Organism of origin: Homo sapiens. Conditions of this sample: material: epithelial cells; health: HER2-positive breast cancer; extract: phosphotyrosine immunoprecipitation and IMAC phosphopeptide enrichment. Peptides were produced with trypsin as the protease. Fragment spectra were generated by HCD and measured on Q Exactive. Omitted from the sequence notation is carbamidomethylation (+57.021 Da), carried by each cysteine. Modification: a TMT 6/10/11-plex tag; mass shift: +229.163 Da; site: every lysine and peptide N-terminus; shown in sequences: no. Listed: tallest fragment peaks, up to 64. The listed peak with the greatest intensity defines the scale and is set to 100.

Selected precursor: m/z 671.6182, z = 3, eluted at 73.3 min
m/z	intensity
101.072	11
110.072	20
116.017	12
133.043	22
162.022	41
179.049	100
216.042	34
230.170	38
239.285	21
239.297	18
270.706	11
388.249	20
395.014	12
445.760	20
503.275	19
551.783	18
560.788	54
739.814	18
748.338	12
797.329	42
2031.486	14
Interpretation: GMKDDDY[+79.9663]DDQLC 99%
Modified residues: phosphorylation on Y7
Elemental formula: C74[13C]8H128N17[15N]2O33PS2
Calculated monoisotopic mass: 2011.8310 Da
Precursor error: +0.9 ppm
Share of listed intensity explained: 71%
Backbone bonds with an ion: 7 of 11
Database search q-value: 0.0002
Species: Homo sapiens
Measured neutral mass: 2011.833 Da
Order taken from the database: G1-K3, Y7-D8, Q10-L11
Peaks accounted for: 101.072 imm(Q), 133.043 imm(C(cam)), 179.049 y1, 216.042 imm(Y(ph)), 230.170 cleaved tag, 388.249 b3++, 445.760 b4++, 503.275 b5++, 551.783 b6-H2O++, 560.788 b6++, 739.814 b8++, 797.329 b9++